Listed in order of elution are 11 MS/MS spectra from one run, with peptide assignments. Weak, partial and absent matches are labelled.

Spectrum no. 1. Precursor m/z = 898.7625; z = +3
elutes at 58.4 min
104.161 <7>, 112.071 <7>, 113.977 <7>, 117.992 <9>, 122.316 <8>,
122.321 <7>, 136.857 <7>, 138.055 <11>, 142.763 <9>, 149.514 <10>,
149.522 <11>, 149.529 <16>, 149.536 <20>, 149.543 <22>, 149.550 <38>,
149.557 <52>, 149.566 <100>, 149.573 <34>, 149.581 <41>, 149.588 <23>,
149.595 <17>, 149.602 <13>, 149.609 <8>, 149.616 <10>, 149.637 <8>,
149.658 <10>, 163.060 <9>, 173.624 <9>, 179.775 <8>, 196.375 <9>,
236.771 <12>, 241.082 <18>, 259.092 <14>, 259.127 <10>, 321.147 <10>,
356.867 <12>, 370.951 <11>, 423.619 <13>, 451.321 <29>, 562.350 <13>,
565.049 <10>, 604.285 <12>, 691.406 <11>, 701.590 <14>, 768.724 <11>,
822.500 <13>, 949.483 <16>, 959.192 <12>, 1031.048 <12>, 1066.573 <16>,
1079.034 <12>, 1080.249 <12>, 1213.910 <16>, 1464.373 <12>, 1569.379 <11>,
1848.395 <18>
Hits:
1. K[TMTpro]EEEEEEEEYDEGSNLK[TMTpro] 90%
Theoretical neutral mass: 2693.2689 Da; Mass error: -1.2 ppm; Organism: Mus musculus; Precursor neutral mass: 2693.266 Da
Peak assignments: 451.32 y1+, 562.35 b2+, 604.29 b7++, 691.41 b3+, 822.50 y5+, 949.48 b5+, 1066.57 y7+

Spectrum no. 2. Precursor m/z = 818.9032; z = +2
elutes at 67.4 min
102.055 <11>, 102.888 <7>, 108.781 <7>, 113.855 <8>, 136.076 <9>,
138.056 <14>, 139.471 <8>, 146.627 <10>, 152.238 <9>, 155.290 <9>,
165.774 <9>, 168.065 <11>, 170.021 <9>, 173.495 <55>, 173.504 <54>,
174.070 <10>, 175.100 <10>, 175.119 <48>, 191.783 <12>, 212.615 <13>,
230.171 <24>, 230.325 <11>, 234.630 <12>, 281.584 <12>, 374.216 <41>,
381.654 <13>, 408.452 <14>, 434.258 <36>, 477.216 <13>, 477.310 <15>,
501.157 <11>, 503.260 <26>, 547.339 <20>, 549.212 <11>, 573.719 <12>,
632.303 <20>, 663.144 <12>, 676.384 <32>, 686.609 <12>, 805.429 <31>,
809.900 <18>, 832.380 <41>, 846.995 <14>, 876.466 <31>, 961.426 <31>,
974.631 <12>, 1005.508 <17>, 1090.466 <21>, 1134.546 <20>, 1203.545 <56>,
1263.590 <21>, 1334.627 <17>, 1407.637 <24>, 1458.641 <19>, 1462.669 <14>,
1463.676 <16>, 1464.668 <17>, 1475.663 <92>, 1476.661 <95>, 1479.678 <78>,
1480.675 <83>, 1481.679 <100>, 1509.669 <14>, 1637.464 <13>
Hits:
1. [TMTpro]-Q[Deamidated]LEEAEEEAQR 99%
Theoretical neutral mass: 1635.7912 Da; Mass error: +0.4 ppm; Organism: Mus musculus; Precursor neutral mass: 1635.792 Da
Peak assignments: 102.06 imm. E, 175.12 y1+, 374.22 y3+, 434.26 b1+, 503.26 y4+, 547.34 b2+, 632.30 y5+, 676.38 b3+, 805.43 b4+, 809.90 precursor-H2O++, 832.38 y7+, 876.47 b5+, 961.43 y8+, 1005.51 b6+, 1090.47 y9+, 1134.55 b7+, 1203.55 y10+, 1263.59 b8+, 1334.63 b9+, 1462.67 b10+, 1463.68 b10+ iso1, 1464.67 b10+ iso2

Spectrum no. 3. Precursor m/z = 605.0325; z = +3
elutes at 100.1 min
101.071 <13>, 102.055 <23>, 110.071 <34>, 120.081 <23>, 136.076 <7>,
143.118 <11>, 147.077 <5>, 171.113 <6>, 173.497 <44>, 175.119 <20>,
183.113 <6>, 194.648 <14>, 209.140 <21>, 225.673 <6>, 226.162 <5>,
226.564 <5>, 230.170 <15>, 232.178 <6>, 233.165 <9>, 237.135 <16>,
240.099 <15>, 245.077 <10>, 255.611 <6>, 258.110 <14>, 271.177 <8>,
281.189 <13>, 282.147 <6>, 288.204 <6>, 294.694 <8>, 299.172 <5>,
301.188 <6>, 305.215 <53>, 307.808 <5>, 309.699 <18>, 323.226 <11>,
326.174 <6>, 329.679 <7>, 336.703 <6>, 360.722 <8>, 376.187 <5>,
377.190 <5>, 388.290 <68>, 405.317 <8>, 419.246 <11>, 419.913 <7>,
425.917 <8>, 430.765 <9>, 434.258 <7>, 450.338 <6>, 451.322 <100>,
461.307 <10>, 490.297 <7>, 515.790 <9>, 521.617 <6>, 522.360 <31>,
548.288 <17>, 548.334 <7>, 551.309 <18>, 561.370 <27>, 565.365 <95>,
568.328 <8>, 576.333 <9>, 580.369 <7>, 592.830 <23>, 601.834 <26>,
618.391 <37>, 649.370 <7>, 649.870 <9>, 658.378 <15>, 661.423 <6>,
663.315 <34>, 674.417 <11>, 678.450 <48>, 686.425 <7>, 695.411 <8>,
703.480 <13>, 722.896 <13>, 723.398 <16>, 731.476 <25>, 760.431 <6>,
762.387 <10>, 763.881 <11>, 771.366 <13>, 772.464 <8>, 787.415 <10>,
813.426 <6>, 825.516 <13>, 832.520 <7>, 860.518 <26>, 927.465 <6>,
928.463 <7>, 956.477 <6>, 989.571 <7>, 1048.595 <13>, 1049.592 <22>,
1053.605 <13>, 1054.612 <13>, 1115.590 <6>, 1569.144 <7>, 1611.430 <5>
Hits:
1. K[TMTpro]QGLEQFINK[TMTpro] 95%
Theoretical neutral mass: 1812.0755 Da; Mass error: +0.1 ppm; Organism: Mus musculus; Precursor neutral mass: 1812.076 Da
Peak assignments: 101.07 imm. Q, 102.06 imm. E, 120.08 imm. F, 226.16 y1++, 281.19 b2++, 299.17 int(QGL), 301.19 b3-NH3++, 305.22 intact tag, 309.70 b3++, 405.32 a1+, 430.77 b5++, 451.32 y1+, 548.33 y2-NH3+, 561.37 b2+, 565.37 y2+, 568.33 b7++, 618.39 b3+, 661.42 y3-NH3+, 678.45 y3+, 703.48 a4+, 731.48 b4+, 825.52 y4+, 832.52 a5+, 860.52 b5+

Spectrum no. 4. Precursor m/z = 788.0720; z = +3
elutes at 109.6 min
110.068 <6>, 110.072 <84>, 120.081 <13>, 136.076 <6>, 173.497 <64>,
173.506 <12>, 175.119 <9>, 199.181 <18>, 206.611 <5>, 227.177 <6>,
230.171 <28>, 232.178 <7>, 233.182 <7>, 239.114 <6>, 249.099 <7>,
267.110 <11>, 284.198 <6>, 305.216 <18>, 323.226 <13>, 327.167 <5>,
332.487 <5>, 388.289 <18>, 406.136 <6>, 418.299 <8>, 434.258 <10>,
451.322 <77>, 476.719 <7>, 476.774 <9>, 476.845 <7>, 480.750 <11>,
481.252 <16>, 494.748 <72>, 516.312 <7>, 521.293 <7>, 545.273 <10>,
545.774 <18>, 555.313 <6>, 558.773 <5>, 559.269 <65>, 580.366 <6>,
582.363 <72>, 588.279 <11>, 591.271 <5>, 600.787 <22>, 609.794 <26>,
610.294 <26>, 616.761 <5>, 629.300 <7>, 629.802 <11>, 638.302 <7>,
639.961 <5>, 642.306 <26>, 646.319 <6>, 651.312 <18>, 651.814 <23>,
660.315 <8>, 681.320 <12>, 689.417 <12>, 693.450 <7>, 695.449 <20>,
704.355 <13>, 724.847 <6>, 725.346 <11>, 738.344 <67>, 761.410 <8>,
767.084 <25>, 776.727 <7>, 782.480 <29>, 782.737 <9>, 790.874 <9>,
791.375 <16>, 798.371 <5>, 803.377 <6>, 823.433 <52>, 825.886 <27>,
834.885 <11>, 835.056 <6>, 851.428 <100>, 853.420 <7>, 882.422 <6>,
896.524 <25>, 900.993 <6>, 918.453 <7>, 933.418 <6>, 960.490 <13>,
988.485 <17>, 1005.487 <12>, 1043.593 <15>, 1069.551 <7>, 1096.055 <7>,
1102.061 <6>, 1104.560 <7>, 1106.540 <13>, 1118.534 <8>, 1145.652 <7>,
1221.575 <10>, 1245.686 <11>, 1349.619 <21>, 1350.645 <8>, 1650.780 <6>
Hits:
1. [TMTpro]-ESC[Carbamidomethyl]GIHETTFNSIMK[TMTpro] 99%
Theoretical neutral mass: 2361.1954 Da; Mass error: -0.5 ppm; Precursor neutral mass: 2361.194 Da
Peak assignments: 110.07 imm. H, 120.08 imm. F, 239.11 int(HE-CO), 249.10 int(HE-H2O), 267.11 int(HE), 305.22 intact tag, 434.26 b1+, 451.32 y1+, 494.75 b6++, 521.29 b2+, 559.27 b7++, 582.36 y2+, 600.79 b8-H2O++, 609.79 b8++, 610.29 b8++ iso1, 651.31 b9-H2O++, 651.81 b9-H2O++ iso1, 660.32 b9++, 681.32 b3+, 695.45 y3+, 724.85 b10-H2O++, 738.34 b4+, 782.48 y4+, 790.87 b11++, 791.38 b11++ iso1, 823.43 a5+, 851.43 b5+, 882.42 b13-NH3++, 896.52 y5+, 960.49 a6+, 988.49 b6+, 1043.59 y6+, 1245.69 y8+

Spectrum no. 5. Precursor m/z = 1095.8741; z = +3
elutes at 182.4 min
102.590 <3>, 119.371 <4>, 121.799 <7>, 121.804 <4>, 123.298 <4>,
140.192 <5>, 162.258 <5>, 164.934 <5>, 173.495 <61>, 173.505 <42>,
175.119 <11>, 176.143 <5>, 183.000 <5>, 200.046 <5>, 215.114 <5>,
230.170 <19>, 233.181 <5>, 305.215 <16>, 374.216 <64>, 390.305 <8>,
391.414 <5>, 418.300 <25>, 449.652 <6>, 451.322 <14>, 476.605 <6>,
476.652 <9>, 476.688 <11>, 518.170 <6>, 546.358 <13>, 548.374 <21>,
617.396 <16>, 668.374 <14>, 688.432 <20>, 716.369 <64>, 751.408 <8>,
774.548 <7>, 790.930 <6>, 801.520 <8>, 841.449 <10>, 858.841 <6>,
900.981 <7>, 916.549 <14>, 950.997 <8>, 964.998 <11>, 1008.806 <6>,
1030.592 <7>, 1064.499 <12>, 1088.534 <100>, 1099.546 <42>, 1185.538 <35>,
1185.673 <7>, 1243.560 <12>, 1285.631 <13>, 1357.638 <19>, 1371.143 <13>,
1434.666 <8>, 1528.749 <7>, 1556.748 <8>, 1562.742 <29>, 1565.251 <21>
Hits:
1. [TMTpro]-LQAALDNEAGGRPAMEPGN[Deamidated]GSLDLGGDAAGR 40%
2. something unlisted 60%
Precursor neutral mass: 3284.600 Da
Peak assignments: 175.12 y1+, 215.11 y2-NH3+, 305.22 intact tag, 374.22 y4+, 390.31 a1+, 418.30 b1+, 546.36 b2+, 617.40 b3+, 688.43 b4+, 716.37 y8+, 790.93 b13-NH3++, 801.52 b5+, 916.55 b6+, 965.00 b16++, 1030.59 b7+, 1088.53 y12+, 1099.55 b19++, 1185.54 y25++, 1243.56 y14-NH3+, 1285.63 b23++, 1357.64 y15+, 1434.67 y30++

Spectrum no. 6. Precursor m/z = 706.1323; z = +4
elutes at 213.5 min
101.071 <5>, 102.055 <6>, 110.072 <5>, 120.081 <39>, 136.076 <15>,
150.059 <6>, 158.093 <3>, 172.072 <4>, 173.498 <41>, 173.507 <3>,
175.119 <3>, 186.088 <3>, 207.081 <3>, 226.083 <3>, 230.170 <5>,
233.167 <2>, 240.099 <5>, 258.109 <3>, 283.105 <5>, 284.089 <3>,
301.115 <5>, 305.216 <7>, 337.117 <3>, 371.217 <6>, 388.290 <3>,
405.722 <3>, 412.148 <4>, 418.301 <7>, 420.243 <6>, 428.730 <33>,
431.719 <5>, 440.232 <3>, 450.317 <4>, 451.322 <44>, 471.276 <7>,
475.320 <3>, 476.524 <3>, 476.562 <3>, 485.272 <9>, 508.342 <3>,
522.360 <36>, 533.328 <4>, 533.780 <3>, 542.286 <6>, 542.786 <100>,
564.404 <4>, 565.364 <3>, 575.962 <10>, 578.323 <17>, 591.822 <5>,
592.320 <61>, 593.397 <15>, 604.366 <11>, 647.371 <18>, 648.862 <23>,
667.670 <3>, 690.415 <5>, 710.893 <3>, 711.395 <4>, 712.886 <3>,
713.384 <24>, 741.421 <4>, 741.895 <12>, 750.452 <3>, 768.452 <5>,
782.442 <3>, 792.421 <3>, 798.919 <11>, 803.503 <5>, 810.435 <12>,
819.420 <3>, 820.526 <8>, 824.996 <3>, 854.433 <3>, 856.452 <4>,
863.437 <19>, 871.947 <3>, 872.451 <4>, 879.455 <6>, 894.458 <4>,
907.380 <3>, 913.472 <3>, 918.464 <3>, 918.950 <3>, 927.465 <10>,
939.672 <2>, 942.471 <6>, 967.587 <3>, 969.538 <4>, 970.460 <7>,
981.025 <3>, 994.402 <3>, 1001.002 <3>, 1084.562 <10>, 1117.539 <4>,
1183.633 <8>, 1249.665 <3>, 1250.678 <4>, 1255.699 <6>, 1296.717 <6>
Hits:
1. [TMTpro]-LGEHN[Deamidated]INVLEGNEQFVNSAK[TMTpro] 99%
Theoretical neutral mass: 2820.4903 Da; Mass error: +3.5 ppm; Precursor neutral mass: 2820.500 Da
Peak assignments: 101.07 imm. Q, 102.06 imm. E, 110.07 imm. H, 120.08 imm. F, 283.11 int(EGN-H2O), 301.12 int(EGN), 305.22 intact tag, 371.22 b4++, 418.30 b1+, 428.73 b5++, 451.32 y1+, 475.32 b2+, 485.27 b6++, 522.36 y2+, 533.78 b7-NH3++, 604.37 b3+, 712.89 b10++, 741.42 b4+, 854.43 b13-NH3++, 856.45 b5+, 918.46 b14-NH3++, 969.54 b6+

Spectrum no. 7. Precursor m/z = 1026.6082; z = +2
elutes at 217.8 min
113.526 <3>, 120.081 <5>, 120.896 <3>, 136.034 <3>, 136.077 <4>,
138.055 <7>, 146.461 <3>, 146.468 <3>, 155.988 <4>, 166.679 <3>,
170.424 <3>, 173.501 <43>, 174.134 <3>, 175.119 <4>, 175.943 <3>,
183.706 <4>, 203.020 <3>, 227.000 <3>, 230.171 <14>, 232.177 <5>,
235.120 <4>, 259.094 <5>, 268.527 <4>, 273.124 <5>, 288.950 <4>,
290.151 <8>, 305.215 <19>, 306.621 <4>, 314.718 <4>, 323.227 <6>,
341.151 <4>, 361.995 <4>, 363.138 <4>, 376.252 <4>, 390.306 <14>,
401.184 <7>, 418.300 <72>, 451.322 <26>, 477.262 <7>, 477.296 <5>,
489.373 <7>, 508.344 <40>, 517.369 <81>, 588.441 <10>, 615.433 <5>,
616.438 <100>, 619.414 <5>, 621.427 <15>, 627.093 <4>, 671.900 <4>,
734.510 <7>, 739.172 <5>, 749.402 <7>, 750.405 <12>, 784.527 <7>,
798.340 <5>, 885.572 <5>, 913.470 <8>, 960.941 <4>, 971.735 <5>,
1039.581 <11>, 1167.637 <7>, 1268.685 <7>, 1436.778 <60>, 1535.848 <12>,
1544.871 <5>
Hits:
1. [TMTpro]-LVVPATQ[Deamidated]C[Carbamidomethyl]GSLIGK[TMTpro] 35%
2. something unlisted 65%
Precursor neutral mass: 2051.202 Da
Peak assignments: 305.22 intact tag, 390.31 a1+, 418.30 b1+, 451.32 y1+, 489.37 a2+, 508.34 y2+, 517.37 b2+, 588.44 a3+, 616.44 b3+, 621.43 y3+, 734.51 y4+, 784.53 b5+, 885.57 b6+, 1167.64 y8+, 1268.69 y9+, 1436.78 y11+, 1535.85 y12+, 1544.87 b12+

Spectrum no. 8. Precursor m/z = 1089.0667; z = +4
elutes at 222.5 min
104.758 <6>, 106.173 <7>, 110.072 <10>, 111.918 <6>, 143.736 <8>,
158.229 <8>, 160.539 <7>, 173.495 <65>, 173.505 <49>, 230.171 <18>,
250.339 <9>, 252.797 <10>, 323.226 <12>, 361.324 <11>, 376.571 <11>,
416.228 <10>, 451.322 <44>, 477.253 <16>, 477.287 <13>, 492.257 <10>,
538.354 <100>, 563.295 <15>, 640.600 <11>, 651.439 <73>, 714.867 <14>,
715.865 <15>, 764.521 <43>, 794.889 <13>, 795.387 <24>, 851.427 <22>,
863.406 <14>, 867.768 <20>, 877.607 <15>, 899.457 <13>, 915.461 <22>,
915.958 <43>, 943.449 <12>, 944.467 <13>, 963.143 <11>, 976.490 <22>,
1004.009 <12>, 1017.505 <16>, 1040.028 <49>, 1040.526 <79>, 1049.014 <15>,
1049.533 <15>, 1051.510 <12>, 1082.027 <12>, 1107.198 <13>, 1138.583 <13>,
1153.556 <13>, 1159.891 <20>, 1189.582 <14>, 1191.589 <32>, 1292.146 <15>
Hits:
1. [TMTpro]-K[TMTpro]EAESC[Carbamidomethyl]DC[Carbamidomethyl]LQGFQLTHSLGGGTGSGMGTLLISK[TMTpro] via the M+1 peak 40%
2. [TMTpro]-K[TMTpro]EAESC[Carbamidomethyl]DC[Carbamidomethyl]LQGFQ[Deamidated]LTHSLGGGTGSGMGTLLISK[TMTpro] 30%
3. [TMTpro]-K[TMTpro]EAESC[Carbamidomethyl]DC[Carbamidomethyl]LQ[Deamidated]GFQLTHSLGGGTGSGMGTLLISK[TMTpro] 15%
Precursor neutral mass: 4352.238 Da (M+1 peak)
Peak assignments, assuming the first: 110.07 imm. H, 451.32 y1+, 538.35 y2+, 651.44 y3+, 714.87 b7++, 764.52 y4+, 794.89 b8++, 795.39 b8++ iso1, 851.43 b9++, 877.61 y5+, 915.46 b10++, 915.96 b10++ iso1, 1017.51 b12++, 1292.15 b17-NH3++

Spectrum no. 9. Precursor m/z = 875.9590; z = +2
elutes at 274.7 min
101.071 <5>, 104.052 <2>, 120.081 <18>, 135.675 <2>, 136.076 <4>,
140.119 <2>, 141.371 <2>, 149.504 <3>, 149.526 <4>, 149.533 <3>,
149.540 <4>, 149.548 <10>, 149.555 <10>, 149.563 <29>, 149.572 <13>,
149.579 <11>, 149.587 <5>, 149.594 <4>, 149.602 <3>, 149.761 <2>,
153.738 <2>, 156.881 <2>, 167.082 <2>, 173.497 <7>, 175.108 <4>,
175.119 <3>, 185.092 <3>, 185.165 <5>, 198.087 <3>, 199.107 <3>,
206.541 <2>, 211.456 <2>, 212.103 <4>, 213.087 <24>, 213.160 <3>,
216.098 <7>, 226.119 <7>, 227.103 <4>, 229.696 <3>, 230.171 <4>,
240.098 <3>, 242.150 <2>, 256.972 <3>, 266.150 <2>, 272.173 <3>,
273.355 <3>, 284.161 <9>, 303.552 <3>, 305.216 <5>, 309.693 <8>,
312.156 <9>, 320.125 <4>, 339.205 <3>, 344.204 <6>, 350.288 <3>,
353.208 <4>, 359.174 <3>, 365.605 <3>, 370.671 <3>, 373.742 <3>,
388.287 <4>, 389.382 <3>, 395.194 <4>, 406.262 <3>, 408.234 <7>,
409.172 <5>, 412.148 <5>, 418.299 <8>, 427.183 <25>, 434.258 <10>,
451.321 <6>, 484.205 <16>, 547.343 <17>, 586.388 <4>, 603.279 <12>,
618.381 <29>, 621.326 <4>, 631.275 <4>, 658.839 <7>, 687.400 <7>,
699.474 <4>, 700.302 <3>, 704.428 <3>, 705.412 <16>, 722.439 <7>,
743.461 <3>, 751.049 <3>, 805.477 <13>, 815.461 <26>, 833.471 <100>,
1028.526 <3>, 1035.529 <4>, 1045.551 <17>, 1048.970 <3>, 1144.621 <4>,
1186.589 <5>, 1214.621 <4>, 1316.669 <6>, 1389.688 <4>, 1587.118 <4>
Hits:
1. [TMTpro]-ELASQPDVDGFLVG 99%
Theoretical neutral mass: 1749.9110 Da; Mass error: -4.3 ppm; Organism: Mus musculus; Precursor neutral mass: 1749.903 Da
Peak assignments: 101.07 imm. Q, 120.08 imm. F, 175.11 y2+, 305.22 intact tag, 312.16 int(PDV), 320.13 int(DGF), 406.26 a1+, 427.18 int(PDVD), 434.26 b1+, 484.21 int(PDVDG), 547.34 b2+, 618.38 b3+, 631.28 int(PDVDGF), 687.40 b4-H2O+, 705.41 b4+, 805.48 a5+, 815.46 b5-H2O+, 833.47 b5+, 1028.53 b7-NH3+, 1045.55 b7+, 1144.62 b8+, 1316.67 b10+

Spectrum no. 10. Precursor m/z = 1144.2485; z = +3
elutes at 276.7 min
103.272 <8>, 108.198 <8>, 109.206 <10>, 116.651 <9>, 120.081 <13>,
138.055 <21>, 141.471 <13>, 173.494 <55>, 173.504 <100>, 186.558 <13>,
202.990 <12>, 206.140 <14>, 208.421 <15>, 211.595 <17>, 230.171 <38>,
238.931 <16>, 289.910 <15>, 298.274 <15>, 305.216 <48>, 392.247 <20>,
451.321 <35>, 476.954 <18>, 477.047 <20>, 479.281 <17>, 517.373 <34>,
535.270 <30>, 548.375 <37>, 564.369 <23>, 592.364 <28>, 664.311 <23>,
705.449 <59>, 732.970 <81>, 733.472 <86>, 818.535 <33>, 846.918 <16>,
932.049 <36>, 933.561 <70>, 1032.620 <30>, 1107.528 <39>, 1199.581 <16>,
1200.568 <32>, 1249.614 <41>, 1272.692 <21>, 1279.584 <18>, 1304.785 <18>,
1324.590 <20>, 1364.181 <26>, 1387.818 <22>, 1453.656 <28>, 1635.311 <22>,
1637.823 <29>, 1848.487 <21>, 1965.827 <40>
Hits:
1. [TMTpro]-SSILLDVK[TMTpro]PWDDETDMAQLETC[Carbamidomethyl]VR via the M+1 peak 55%
2. [TMTpro]-SSILLDVK[TMTpro]PWDDETDMAQ[Deamidated]LETC[Carbamidomethyl]VR 10%
3. something unlisted 35%
Precursor neutral mass: 3429.724 Da (M+1 peak)
Peak assignments, assuming the first: 305.22 intact tag, 392.25 b1+, 479.28 b2+, 535.27 y4+, 564.37 a3+, 592.36 b3+, 664.31 y5+, 705.45 b4+, 732.97 b8++, 733.47 b8++ iso1, 818.54 b5+, 932.05 b11++, 933.56 b6+, 1032.62 b7+, 1107.53 y9+, 1199.58 y17++, 1965.83 y16+

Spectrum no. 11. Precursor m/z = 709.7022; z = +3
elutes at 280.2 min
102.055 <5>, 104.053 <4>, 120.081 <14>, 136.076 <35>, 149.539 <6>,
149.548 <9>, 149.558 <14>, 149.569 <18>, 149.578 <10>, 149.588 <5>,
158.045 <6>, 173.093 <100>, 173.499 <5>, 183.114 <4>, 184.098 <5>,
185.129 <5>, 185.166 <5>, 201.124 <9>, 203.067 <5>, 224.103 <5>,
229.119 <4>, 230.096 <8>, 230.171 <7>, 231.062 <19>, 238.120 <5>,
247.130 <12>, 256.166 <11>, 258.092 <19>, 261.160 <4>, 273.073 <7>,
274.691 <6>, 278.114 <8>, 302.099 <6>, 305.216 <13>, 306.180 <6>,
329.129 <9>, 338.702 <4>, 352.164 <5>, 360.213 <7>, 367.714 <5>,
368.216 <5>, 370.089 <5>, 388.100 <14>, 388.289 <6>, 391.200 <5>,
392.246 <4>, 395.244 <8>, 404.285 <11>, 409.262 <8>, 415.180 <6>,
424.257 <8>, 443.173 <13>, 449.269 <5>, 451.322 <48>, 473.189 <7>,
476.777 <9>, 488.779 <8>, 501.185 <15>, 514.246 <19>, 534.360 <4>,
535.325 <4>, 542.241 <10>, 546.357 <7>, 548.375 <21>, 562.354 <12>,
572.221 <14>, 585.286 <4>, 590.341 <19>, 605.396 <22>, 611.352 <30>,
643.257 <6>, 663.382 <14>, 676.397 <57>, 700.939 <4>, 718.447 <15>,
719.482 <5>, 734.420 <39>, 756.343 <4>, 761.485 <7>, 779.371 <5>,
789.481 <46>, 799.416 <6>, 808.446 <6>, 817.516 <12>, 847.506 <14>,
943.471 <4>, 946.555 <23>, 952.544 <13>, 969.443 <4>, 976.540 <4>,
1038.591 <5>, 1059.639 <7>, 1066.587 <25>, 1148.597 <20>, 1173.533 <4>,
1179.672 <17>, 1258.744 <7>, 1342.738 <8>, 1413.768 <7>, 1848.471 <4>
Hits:
1. [TMTpro]-SGLNIYNLYAPC[Carbamidomethyl]AGGVPG 99%
Theoretical neutral mass: 2126.0791 Da; Mass error: +2.7 ppm; Organism: Mus musculus; Precursor neutral mass: 2126.085 Da
Peak assignments: 136.08 imm. Y, 173.09 y2+, 305.22 intact tag, 329.13 int(APC[Carbamidomethyl]), 391.20 int(NIY), 392.25 b1+, 443.17 int(PC[Carbamidomethyl]AGG), 449.27 b2+, 534.36 a3+, 542.24 int(PC[Carbamidomethyl]AGGV), 562.35 b3+, 676.40 b4+, 761.49 a5+, 789.48 b5+, 952.54 b6+, 1038.59 a7+, 1066.59 b7+, 1179.67 b8+, 1342.74 b9+, 1413.77 b10+

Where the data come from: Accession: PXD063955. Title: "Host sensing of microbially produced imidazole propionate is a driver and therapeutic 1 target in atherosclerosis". Species of origin: Mus musculus. Peptides were produced with trypsin as the protease. Instrument = Orbitrap Fusion; fragmentation = HCD.